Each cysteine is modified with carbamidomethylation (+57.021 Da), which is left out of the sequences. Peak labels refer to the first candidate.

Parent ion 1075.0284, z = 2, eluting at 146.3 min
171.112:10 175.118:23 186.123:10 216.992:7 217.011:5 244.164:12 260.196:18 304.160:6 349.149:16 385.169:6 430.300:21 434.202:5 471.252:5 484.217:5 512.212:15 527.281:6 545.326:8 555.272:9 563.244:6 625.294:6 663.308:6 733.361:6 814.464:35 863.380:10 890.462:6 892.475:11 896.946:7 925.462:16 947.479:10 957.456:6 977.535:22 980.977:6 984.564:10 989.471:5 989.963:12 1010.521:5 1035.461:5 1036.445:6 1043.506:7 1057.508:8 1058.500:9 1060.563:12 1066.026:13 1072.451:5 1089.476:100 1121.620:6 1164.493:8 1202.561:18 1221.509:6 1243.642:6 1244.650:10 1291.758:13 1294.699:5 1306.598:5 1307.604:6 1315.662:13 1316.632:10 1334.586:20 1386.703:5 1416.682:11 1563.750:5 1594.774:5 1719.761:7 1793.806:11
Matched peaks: [(175.118, "y1 +R"), (304.160, "y2 +E"), (863.380, "y8"), (1089.476, "y10 +PE"), (1202.561, "y11 +I"), (1416.682, "y13 +TL"), (1563.750, "y14 +F"), (1793.806, "y16 +DD"), (989.963, "y18 2+ +GK"), (171.112, "b2 +AV"), (471.252, "b5 +GKD"), (947.479, "b9"), (1060.563, "b10 +I"), (1072.451, "y10-NH3"), (1066.026, "precursor-H2O 2+"), (385.169, "int. PEGT")]
Putative peptide: AVGKDDFTLIPEGTNGTEER (0.99)
Mods: none
Elemental formula: C91H145N25O35
Monoisotopic mass: 2148.0335 Da
Matched intensity: 36%
Bond coverage: 10 of 19
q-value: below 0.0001

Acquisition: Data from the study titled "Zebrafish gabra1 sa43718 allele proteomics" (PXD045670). The specimen is from Danio rerio. Proteomics of whole brain homogenates from zebrafish larvae carrying the gabra1 sa43718 nonsense allele compared with wildtype siblings. Pools of nine brains per genotype with two biological replicates were analysed to find proteins with abnormal expression after loss of gabra1 function. Conditions of this sample: material: whole brain homogenate. Digestion protease: trypsin. Data were collected on Q Exactive.